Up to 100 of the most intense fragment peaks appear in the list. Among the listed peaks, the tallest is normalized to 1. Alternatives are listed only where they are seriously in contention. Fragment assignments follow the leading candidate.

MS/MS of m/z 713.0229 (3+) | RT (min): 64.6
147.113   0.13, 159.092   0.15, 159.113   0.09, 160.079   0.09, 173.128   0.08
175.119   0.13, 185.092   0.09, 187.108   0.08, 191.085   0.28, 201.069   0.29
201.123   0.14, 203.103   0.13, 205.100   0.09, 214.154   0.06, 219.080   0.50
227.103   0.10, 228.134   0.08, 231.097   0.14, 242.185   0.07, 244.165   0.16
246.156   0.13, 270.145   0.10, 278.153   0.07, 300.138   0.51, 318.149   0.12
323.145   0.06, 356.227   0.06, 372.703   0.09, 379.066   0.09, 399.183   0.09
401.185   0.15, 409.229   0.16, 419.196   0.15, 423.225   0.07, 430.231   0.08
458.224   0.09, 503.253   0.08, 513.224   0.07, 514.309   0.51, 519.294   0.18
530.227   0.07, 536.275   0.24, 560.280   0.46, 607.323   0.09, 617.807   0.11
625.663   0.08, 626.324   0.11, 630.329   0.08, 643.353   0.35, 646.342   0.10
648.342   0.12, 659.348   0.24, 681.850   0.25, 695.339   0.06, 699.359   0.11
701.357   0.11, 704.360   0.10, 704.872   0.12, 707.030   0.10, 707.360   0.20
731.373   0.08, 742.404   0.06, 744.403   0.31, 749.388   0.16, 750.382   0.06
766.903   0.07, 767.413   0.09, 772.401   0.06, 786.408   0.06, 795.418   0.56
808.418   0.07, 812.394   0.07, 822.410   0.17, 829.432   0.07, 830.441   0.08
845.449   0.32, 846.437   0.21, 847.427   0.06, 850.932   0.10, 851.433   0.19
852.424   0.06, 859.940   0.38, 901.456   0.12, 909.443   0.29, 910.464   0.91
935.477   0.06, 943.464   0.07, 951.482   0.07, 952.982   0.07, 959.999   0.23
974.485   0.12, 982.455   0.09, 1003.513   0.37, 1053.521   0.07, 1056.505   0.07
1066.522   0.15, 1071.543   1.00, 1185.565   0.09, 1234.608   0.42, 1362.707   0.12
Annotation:
147.11  y1
244.17  y2
514.31  y5
643.35  y6
744.40  y7
372.70  y7++
845.45  y8
423.23  y8++
974.49  y9
1071.54  y10
536.28  y10++
1234.61  y11
617.81  y11++
1362.71  y12
681.85  y12++
766.90  y14++
795.42  y15++
859.94  y16++
910.46  y17++
960.00  y18++
1003.51  y19++
219.08  b2
318.15  b3
419.20  b4
1066.52  b10
626.32  y6-NH3
786.41  y15-H2O++
850.93  y16-H2O++
851.43  y16-NH3++
901.46  y17-H2O++
951.48  y18-NH3++
201.07  b2-H2O
300.14  b3-H2O
401.19  b4-H2O
530.23  b5-H2O
191.09  a2
159.11  internal SV-CO
173.13  internal VT-CO
185.09  internal TT-H2O
187.11  internal SV
201.12  internal VT
203.10  internal TT
227.10  internal PE
228.13  internal GGI
231.10  internal TE
242.19  internal IK
356.23  internal GGIK
Assignment: MSVTEGGIKYPETTEGGRPK
Chance of being right: 99%
Competing matches: none
Molecular formula: C91H149N25O32S; Mass error: -2.5 ppm; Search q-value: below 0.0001; Precursor neutral mass: 2136.047 Da; Stretches of unproven order: G7-I8, G16-R18

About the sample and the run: Species in the dataset: Homo sapiens and Mus musculus. The proteins underwent trypsin digestion. Instrument = Q Exactive.